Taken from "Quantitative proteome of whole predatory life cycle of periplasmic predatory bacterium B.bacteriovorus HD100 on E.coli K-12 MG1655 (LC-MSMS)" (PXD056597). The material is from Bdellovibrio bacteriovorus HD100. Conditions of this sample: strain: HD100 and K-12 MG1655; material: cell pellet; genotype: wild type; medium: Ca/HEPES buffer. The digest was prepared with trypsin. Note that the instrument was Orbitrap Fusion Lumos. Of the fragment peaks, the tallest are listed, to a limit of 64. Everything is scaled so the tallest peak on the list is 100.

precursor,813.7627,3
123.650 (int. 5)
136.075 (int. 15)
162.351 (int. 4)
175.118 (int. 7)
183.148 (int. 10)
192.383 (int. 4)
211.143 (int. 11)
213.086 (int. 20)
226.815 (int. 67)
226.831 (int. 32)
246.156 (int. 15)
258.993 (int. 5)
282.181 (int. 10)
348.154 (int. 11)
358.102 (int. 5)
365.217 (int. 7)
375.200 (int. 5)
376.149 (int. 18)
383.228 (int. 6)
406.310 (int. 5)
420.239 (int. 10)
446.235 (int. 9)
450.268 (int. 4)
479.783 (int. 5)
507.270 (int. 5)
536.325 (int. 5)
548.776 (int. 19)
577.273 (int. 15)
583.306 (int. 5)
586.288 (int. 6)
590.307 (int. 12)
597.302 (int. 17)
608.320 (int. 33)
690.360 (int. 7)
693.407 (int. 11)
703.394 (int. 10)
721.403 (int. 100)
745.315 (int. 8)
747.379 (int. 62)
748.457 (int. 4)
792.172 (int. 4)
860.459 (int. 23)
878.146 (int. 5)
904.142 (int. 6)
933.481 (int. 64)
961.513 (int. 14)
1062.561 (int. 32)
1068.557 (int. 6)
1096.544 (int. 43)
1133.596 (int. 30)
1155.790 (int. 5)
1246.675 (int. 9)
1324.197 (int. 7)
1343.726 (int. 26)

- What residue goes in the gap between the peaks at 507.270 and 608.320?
  The gap is 101.050, which matches threonine (T), residue mass 101.048.

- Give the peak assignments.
  175.118  y(1) +R
246.156  y(2) +A
375.200  y(3) +E
446.235  y(4) +A
577.273  y(5) +M
690.360  y(6) +L
747.379  y(7) +G
860.459  y(8) +L
961.513  y(9) +T
1062.561  y(10) +T
1133.596  y(11) +A
1246.675  y(12) +L
1343.726  y(13) +P
420.239  b(1) +[TMTpro]-D
507.270  b(2) +S
608.320  b(3) +T
721.403  b(4) +L
933.481  b(6) +PD
1096.544  b(7) +Y
590.307  b(3)-H2O
703.394  b(4)-H2O
693.407  a(4)
183.148  internal LP-CO
211.143  internal LP
213.086  internal PD
282.181  internal PLA
376.149  internal PDY
383.228  internal PLAT
586.288  internal PDYPL
136.075  imm(Y)

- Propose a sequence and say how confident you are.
  1. [TMTpro]-DSTLPDYPLATTLGLMAEAR, 99%

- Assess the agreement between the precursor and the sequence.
  Against the calculated m/z of 813.7635, the error is -1.0 ppm.

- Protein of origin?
  Glycoprotein endopeptidase (Bd3788, Q6MGY1), residues 180 to 199.

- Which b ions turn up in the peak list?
  b1, b2, b3, b4, b6 and b7.